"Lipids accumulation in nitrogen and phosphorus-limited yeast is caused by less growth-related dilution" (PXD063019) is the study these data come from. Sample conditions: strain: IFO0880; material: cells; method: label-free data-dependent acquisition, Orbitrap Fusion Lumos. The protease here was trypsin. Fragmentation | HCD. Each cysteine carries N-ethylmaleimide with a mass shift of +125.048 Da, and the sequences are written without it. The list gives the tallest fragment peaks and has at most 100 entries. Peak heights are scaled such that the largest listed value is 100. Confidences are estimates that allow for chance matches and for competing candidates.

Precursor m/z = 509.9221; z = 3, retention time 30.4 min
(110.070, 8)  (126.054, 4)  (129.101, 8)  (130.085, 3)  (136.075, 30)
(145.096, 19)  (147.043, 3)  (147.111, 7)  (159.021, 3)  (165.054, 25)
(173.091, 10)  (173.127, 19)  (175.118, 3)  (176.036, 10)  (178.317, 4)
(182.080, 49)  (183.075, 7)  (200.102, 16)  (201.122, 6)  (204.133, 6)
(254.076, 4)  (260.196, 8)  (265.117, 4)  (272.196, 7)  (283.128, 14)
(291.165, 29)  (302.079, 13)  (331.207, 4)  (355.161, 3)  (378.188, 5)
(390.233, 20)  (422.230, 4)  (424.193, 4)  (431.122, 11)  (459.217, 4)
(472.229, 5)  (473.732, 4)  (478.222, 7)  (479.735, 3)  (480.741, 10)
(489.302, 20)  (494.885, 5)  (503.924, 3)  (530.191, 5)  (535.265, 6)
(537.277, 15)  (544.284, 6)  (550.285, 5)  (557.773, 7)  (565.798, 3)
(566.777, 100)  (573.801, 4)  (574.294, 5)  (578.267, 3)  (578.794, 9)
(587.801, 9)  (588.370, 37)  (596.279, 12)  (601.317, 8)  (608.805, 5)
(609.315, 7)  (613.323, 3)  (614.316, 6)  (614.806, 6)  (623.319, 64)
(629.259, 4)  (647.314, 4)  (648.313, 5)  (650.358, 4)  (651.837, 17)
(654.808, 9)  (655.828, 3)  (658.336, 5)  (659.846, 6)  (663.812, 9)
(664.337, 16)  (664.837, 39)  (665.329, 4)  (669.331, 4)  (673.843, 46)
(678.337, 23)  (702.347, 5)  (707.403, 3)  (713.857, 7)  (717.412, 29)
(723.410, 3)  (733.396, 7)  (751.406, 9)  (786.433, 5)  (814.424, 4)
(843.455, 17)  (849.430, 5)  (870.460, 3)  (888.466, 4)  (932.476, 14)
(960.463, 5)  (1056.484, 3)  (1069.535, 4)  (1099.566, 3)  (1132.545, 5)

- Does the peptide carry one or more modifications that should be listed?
  Modifications to report: none.

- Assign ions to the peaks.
  y1 +Y (182.080), y2 +T (283.128), y8 (932.476), y9 +H (1069.535), y9^2 (535.265), y12^2 +SQA (678.337), y13^2 +A (713.857), b2 +TA (173.091), b5 +SQA (459.217), b6 +H (596.279), b8 +PR (849.430), b11 +PAD (1132.545), b11^2 (566.777), b12^2 +I (623.319), b13^2 +T (673.843), y2-18 (265.117), y12-18^2 (669.331), b6-18 (578.267), b11-18^2 (557.773), b12-18^2 (614.316), b12-17^2 (614.806), b13-18^2 (664.837), b13-17^2 (665.329), a2 (145.096), parent-18^3 (503.924), internal-QA (200.102), internal-SQAH (424.193), internal-PRPAD (537.277), internal-PRPADI (650.358), immonium H (110.070), immonium Y (136.075)

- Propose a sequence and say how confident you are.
  1) TASQAHPRPADITY | very high

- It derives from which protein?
  Phosphoacetylglucosamine mutase (FGENESH: predicted gene_3.196, A0A0K3C845, Rhodotorula toruloides), residues 10 to 23 (not unique: other genes encoding it, 2).

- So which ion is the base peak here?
  The identity of the m/z 566.777 peak is b11^2: the first 11 residues (TASQAHPRPAD), charge 2+.

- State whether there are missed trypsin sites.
  No.